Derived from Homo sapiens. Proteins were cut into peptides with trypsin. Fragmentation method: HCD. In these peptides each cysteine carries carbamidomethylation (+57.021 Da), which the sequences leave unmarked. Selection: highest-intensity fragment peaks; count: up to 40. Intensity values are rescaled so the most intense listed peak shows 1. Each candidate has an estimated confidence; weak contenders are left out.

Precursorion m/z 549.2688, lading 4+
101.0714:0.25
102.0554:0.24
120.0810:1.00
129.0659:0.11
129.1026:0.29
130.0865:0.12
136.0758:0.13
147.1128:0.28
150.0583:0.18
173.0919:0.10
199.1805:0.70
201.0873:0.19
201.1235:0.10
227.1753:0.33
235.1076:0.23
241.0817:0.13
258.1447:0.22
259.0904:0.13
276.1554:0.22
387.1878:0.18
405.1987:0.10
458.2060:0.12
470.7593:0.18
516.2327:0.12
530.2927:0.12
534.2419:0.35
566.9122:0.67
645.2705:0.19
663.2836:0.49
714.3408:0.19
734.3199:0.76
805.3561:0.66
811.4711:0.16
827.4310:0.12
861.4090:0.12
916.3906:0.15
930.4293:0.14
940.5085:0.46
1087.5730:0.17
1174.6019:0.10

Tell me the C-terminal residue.
K, that is, lysine.

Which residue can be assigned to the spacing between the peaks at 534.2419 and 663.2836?
The match is glutamate (E): gap 129.0417, residue mass 129.0426.

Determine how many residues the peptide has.
19 residues in total.

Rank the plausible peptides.
1) LLEDRLAEFSSQAAEEEEK [almost certain, 99%]

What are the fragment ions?
120.0810 [F immonium], 734.3199 [y_6], 199.1805 [a_2], 805.3561 [y_7], 663.2836 [y_5], 940.5085 [b_8], 534.2419 [y_4], 227.1753 [b_2], 129.1026 [y_1-H2O], 147.1128 [y_1], 101.0714 [Q immonium], 102.0554 [E immonium], 235.1076 [int(FS)], 258.1447 [y_2-H2O], 276.1554 [y_2], 201.0873 [int(AE)], 645.2705 [y_5-H2O], 387.1878 [y_3-H2O], 470.7593 [b_8^2+], 1087.5730 [b_9], 811.4711 [b_7], 916.3906 [y_8-NH3], 241.0817 [int(EE-H2O)], 259.0904 [int(EE)], 458.2060 [y_8-H2O^2+], 130.0865 [y_1-NH3], 516.2327 [y_4-H2O], 405.1987 [y_3], 1174.6019 [b_10], 173.0919 [int(AE-CO)]

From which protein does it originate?
Myosin-14 (MYH14, Q7Z406), residues 1020 to 1038.

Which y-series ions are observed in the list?
y1, y2, y3, y4, y5, y6 and y7.

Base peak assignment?
Peak at m/z 120.0810, assigned F immonium: the immonium ion of phenylalanine.

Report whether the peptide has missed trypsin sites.
The sequence shows 1: after R5.